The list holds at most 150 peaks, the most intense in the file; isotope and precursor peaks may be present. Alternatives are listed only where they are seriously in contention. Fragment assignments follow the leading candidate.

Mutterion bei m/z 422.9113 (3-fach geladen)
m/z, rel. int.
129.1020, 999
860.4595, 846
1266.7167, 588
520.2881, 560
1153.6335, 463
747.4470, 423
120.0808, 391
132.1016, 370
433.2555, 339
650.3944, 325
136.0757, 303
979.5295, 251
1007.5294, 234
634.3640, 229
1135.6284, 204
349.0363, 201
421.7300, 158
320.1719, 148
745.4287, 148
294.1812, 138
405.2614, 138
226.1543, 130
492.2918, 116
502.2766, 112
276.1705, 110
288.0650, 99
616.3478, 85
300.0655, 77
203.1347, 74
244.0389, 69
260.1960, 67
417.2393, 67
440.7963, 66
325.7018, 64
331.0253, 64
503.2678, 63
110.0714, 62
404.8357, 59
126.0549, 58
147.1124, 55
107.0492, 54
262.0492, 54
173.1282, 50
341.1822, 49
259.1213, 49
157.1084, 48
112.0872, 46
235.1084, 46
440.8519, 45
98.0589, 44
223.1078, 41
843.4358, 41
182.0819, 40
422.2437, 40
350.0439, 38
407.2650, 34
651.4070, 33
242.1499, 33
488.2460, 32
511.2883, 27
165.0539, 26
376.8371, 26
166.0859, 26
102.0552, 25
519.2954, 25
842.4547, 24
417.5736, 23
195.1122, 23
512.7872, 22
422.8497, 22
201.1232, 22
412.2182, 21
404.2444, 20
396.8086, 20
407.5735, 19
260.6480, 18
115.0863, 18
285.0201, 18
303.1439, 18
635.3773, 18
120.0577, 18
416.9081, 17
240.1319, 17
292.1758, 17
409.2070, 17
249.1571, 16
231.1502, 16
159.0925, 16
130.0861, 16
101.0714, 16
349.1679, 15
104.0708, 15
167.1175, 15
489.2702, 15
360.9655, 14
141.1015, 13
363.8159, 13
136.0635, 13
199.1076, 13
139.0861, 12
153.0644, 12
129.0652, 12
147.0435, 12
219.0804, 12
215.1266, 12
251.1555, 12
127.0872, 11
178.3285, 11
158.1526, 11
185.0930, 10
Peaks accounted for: 132.1016 [y1 +I], 260.1960 [y2 +K], 407.2650 [y3 +F], 650.3944 [y5 +KD], 325.7018 [y5(2+)], 747.4470 [y6 +P], 320.1719 [b2 +RY], 433.2555 [b3 +I], 520.2881 [b4 +S], 260.6480 [b4(2+)], 745.4287 [b6 +PK], 860.4595 [b7 +D], 1007.5294 [b8 +F], 1135.6284 [b9 +K], 303.1439 [b2-NH3], 502.2766 [b4-H2O], 503.2678 [b4-NH3], 842.4547 [b7-H2O], 843.4358 [b7-NH3], 292.1758 [a2], 405.2614 [a3], 492.2918 [a4], 979.5295 [a8], 416.9081 [precursor-H2O(3+)], 417.2393 [precursor-NH3(3+)], 1266.7167 [precursor], 173.1282 [internal IS-CO], 185.0930 [internal SP], 201.1232 [internal IS], 226.1543 [internal PK], 276.1705 [internal FK], 341.1822 [internal PKD], 519.2954 [internal KDFK], 616.3478 [internal PKDFK], 112.0872 [imm(R-NH3)], 120.0808 [imm(F)], 136.0757 [imm(Y)], 417.5736 [precursor-NH3(3+) iso1]
Proposed peptide: RYISPKDFKI (confidence 0.99)
Monoisotopic mass: 1265.7132 Da
Precursor error: -0.9 ppm
Explained intensity: 61%
Bond coverage: 8 of 9
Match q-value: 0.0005
Protein's organism: Homo sapiens
Observed mass: 1265.712 Da
Residues the ladder does not order: R1-Y2

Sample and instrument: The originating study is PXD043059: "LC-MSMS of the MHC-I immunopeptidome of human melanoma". Material from Homo sapiens was analysed. Conditions of this sample: extract: MHC class I immunoprecipitated peptides. Prep note: protease digestion skipped. Spectra from orbitrap.